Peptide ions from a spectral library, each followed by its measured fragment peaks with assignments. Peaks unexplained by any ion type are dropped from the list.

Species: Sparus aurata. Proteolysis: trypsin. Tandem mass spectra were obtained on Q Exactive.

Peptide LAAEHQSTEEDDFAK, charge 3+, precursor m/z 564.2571
120.080	55	imm(F)
129.102	64	y1-H2O
130.086	39	y1-NH3
143.081	9	internal-AA
147.112	62	y1
157.133	100	a2
185.128	55	b2
200.138	11	y2-H2O
201.122	8	y2-NH3
218.149	43	y2
231.096	6	internal-TE
249.097	16	internal-EH-H2O
266.123	24	internal-HQ
267.107	18	internal-EH
320.134	10	internal-AEH-H2O
338.144	29	internal-AEH
360.102	5	internal-EDD
365.217	35	y3
409.181	17	internal-AAEH
466.202	19	internal-AEHQ
480.243	26	y4
595.270	17	y5
644.773	7	y11-H2O(2+)
653.778	51	y11(2+)
706.305	9	y6-H2O
709.296	7	y12-H2O(2+)
718.296	5	y12(2+)
718.800	6	y12(2+) M+1
724.312	30	y6
745.307	9	y13-NH3(2+)
753.817	27	y13(2+)
780.329	6	y14-H2O(2+)
780.826	12	y14-NH3(2+)
789.335	48	y14(2+)
789.836	51	y14(2+) M+1
835.339	7	y7-H2O
853.354	16	y7
954.400	21	y8
1023.422	5	y9-H2O
1041.432	52	y9
1151.479	8	y10-H2O
1152.467	20	y10-NH3
1169.490	23	y10
Reliability: very high

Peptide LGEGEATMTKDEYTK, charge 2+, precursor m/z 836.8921
129.102	88	y1-H2O
130.086	49	y1-NH3
136.075	38	imm(Y)
143.117	14	a2
147.112	92	y1
171.112	61	b2
230.149	24	y2-H2O
244.091	49	internal-GEG
248.159	61	y2
258.108	18	internal-GEA
272.160	14	a3
300.154	26	b3
357.176	19	b4
373.135	23	internal-GEGE
411.222	28	y3
486.220	29	b5
522.258	19	y4-H2O
539.251	15	b6-H2O
540.266	24	y4
594.283	20	y10(2+)
655.295	37	y5
687.312	25	y12(2+)
687.819	41	y12(2+) M+1
742.834	20	y13-H2O(2+)
751.837	29	y13(2+)
780.350	46	y14(2+)
783.389	26	y6
827.883	32	precursor-H2O(2+)
884.432	62	y7
1015.469	71	y8
1116.517	91	y9
1133.510	17	b11
1134.522	18	b11 M+1
1169.555	17	y10-H2O
1187.555	100	y10
1262.555	21	b12
1373.622	28	y12
Reliability: very high